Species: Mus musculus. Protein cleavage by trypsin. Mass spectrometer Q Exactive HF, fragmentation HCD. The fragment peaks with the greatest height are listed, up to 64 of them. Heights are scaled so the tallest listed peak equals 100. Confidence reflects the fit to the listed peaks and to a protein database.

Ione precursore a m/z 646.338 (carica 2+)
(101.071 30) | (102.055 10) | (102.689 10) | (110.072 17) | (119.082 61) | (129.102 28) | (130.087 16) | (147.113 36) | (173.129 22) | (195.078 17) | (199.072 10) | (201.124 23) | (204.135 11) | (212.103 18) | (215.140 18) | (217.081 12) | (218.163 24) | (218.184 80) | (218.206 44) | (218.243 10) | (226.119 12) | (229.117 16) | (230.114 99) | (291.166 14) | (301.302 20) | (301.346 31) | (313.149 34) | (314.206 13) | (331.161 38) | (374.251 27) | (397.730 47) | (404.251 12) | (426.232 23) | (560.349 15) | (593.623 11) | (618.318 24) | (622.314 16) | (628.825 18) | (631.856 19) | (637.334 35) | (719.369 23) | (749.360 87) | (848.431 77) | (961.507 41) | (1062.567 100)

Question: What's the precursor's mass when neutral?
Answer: 1290.661 Da; that is (m/z − 1.00728) times 2.

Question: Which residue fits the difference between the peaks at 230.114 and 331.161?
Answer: Delta = 101.047; match: threonine (T) (residue mass 101.048).

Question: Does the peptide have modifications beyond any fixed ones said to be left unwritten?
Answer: No.

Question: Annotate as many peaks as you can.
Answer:
- 147.113: y1
- 374.251: y3
- 618.318: y5
- 749.360: y6
- 848.431: y7
- 961.507: y8
- 1062.567: y9
- 230.114: b2
- 331.161: b3
- 129.102: y1-18
- 130.087: y1-17
- 201.124: y2-17
- 212.103: b2-18
- 313.149: b3-18
- 426.232: b4-18
- 637.334: precursor-18^2
- 215.140: TL internal
- 314.206: TLV internal
- 101.071: imm Q
- 102.055: imm E

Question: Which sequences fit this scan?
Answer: TQTLVMEDRAK (0.99)

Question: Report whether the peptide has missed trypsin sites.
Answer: n = 1; after R9.

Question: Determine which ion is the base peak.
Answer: At m/z 1062.567 the ion is y9, which denotes the last 9 residues (TLVMEDRAK), charge 1+.

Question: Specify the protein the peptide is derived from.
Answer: Metabotropic glycine receptor (Gpr158, Q8C419), residues 920 to 930.